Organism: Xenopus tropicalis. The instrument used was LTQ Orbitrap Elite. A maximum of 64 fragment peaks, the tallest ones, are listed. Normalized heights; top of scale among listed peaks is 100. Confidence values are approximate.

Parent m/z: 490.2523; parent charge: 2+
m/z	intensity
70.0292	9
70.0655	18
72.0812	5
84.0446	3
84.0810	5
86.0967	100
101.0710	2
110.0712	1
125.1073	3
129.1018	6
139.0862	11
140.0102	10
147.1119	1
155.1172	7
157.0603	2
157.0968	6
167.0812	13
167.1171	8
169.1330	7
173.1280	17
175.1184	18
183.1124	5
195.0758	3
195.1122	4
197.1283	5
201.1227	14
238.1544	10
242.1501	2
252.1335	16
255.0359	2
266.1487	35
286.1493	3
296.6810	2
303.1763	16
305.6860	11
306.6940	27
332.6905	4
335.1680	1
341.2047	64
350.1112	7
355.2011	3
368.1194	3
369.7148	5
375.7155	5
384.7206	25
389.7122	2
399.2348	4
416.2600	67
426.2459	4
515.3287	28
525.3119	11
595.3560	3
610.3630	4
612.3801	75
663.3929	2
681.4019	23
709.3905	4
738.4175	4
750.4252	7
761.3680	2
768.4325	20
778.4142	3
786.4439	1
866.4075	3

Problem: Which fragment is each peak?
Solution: y1 (175.1184); y2 (303.1763); y3 (416.2600); y4 (515.3287); y5 (612.3801); y5^2+ (306.6940); y7 (866.4075); b2 (201.1227); b3 (368.1194); y2-17 (286.1493); y3-17 (399.2348); y5-17 (595.3560); y6-98 (681.4019); y6-18 (761.3680); y6-98^2+ (341.2047); y7-98 (768.4325); y7-98^2+ (384.7206); b2-18 (183.1124); b3-18 (350.1112); a2 (173.1280); int. PV-28 (169.1330); int. PV (197.1283); int. LQ (242.1501); int. SS(+79.97) (255.0359); imm P (70.0655); imm V (72.0812); imm Q-17 (84.0446); imm L/I (86.0967); imm Q (101.0710)

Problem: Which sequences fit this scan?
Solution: LSS(+79.97)PVLQR
Probability correct: 99%
Lower-ranked matches: none in contention

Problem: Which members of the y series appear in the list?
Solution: y1, y2, y3, y4, y5 and y7.

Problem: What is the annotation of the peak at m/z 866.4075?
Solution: m/z 866.4075 is due to y7, that is, the last 7 residues (SSPVLQR), charge 1+.

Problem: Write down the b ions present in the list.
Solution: b2 and b3.

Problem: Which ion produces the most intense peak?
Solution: m/z 86.0967 is identified as imm L/I, representing the immonium ion of leucine or isoleucine.